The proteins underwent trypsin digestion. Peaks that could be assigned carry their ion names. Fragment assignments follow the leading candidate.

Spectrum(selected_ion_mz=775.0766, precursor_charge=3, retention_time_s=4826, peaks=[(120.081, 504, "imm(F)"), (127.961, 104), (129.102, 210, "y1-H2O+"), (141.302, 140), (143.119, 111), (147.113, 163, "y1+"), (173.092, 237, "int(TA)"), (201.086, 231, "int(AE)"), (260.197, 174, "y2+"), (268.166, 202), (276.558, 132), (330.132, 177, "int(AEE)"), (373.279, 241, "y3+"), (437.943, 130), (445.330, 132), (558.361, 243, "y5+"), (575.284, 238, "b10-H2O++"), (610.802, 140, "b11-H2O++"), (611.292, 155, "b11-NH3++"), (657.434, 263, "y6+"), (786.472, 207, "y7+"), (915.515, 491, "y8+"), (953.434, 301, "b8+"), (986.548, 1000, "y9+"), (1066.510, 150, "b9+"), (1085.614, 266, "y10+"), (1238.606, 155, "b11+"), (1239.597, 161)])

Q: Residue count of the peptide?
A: 21 residues.

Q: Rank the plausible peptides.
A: SKDQFEFALTAVAEEVNAILK
Certainty: high